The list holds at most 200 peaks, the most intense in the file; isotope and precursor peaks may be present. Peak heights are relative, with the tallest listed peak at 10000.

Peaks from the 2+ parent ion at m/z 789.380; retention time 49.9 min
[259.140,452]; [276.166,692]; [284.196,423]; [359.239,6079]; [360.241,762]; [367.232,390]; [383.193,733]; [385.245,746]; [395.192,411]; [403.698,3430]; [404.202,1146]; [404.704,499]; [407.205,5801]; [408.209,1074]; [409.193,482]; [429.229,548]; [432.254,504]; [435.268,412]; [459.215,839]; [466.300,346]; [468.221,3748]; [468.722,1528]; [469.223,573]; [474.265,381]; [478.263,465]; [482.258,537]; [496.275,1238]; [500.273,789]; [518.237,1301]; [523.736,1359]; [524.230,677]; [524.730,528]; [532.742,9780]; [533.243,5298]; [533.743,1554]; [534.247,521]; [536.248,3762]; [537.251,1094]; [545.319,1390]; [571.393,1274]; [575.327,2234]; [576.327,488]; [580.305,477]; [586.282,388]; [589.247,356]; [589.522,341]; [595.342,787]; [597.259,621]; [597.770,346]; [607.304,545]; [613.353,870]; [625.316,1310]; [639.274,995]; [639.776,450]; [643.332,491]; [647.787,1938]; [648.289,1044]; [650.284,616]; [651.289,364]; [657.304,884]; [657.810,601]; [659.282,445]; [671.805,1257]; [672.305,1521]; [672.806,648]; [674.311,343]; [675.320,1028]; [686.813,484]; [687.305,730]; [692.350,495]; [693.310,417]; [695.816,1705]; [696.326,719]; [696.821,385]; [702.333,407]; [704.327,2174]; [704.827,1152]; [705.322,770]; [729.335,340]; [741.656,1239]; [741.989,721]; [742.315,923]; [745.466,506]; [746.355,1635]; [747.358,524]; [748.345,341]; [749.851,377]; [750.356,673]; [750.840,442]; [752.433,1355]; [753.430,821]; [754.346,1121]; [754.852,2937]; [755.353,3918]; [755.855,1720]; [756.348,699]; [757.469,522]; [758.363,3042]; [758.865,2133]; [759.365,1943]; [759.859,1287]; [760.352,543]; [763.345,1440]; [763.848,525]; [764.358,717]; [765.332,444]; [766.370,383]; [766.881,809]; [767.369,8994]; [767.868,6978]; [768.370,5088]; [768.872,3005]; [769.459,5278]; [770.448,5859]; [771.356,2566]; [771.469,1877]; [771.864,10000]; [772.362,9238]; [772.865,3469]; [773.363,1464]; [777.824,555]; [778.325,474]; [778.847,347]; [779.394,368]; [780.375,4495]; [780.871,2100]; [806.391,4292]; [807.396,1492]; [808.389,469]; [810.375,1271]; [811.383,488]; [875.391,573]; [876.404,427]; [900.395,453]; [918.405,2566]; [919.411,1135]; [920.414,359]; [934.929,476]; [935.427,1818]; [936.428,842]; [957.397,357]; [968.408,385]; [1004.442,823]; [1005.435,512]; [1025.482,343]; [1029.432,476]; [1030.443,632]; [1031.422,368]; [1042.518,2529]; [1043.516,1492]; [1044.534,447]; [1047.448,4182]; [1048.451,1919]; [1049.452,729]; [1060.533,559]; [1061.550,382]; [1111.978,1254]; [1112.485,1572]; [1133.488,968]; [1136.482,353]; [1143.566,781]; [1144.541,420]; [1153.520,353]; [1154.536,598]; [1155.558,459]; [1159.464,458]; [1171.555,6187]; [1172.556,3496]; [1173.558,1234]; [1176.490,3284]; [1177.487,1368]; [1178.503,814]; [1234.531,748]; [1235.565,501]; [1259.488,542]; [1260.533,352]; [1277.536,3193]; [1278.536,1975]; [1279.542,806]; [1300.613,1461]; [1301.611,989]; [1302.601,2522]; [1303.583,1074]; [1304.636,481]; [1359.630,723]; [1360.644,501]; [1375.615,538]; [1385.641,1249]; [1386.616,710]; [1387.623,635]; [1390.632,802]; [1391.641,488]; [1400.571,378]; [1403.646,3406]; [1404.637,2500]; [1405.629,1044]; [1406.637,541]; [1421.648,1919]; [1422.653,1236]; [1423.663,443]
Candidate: GILTEEENREMTR
Confidence in the match: 99%
Competing matches: none close
Chemical formula: C63H108N20O25S | Calculated mass: 1576.7515 Da | Explained intensity: 44% | Cleavages seen: 11 of 12 | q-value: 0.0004 | Neutral mass: 1576.745 Da
Peaks accounted for:
* 259.140 = y2-NH3
* 276.166 = y2
* 284.196 = b3
* 367.232 = b4-H2O
* 385.245 = b4
* 395.192 = y6-NH3++
* 403.698 = y6++
* 404.202 = y6++ M+1
* 404.704 = y6++ M+2
* 407.205 = y3
* 408.209 = y3 M+1
* 459.215 = y7-H2O++
* 468.221 = y7++
* 468.722 = y7++ M+1
* 469.223 = y7++ M+2
* 496.275 = b5-H2O
* 518.237 = y4-H2O
* 523.736 = y8-H2O++
* 524.230 = y8-NH3++
* 524.730 = y8-NH3++ M+1
* 532.742 = y8++
* 533.243 = y8++ M+1
* 533.743 = y8++ M+2
* 534.247 = y8++ M+3
* 536.248 = y4
* 537.251 = y4 M+1
* 586.282 = b10++
* 597.259 = y9++
* 625.316 = b6-H2O
* 639.274 = y10-NH3++
* 639.776 = y10-NH3++ M+1
* 643.332 = b6
* 647.787 = y10++
* 648.289 = y10++ M+1
* 675.320 = y5-NH3
* 692.350 = y5
* 695.816 = y11-NH3++
* 702.333 = b12++
* 704.327 = y11++
* 704.827 = y11++ M+1
* 780.375 = prec-H2O++
* 780.871 = prec-H2O++ M+1
* 806.391 = y6
* 807.396 = y6 M+1
* 918.405 = y7-NH3
* 919.411 = y7-NH3 M+1
* 920.414 = y7-NH3 M+2
* 935.427 = y7
* 936.428 = y7 M+1
* 1025.482 = b9-NH3
* 1042.518 = b9
* 1043.516 = b9 M+1
* 1047.448 = y8-NH3
* 1048.451 = y8-NH3 M+1
* 1049.452 = y8-NH3 M+2
* 1143.566 = a10
* 1154.536 = b10-NH3
* 1171.555 = b10
* 1172.556 = b10 M+1
* 1173.558 = b10 M+2
* 1176.490 = y9-NH3
* 1177.487 = y9-NH3 M+1
* 1277.536 = y10-NH3
* 1278.536 = y10-NH3 M+1
* 1279.542 = y10-NH3 M+2
* 1302.601 = b11
* 1385.641 = b12-H2O
* 1386.616 = b12-NH3
* 1387.623 = b12-NH3 M+1
* 1390.632 = y11-NH3
* 1391.641 = y11-NH3 M+1
* 1403.646 = b12

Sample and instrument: Cleaved with trypsin. Note that the data were acquired on LTQ Orbitrap Velos with CID fragmentation.